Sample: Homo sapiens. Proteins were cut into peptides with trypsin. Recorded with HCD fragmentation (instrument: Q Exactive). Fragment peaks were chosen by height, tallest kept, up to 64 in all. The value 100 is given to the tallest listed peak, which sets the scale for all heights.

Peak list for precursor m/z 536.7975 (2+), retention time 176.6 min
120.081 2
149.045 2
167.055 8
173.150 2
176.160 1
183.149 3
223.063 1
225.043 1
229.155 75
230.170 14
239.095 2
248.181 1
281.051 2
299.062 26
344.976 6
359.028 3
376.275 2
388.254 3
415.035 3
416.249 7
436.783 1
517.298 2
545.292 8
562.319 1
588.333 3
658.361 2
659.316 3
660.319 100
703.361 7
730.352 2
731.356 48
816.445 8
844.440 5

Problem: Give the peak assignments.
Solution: 229.155 is y2 +PL, 416.249 is b1 +[TMT6plex]-W, 545.292 is b2 +E, 660.319 is b3 +D, 731.356 is b4 +A, 844.440 is b5 +I, 388.254 is a1, 517.298 is a2, 703.361 is a4, 816.445 is a5, 230.170 is tag ion

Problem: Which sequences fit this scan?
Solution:
#1 [TMT6plex]-WEDAIPL	strong

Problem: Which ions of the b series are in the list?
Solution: b1, b2, b3, b4 and b5.

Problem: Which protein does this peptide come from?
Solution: Leukotriene A-4 hydrolase (LTA4H, P09960), residues 548 to 554.

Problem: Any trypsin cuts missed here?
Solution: No missed sites.

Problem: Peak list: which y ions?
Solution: y2.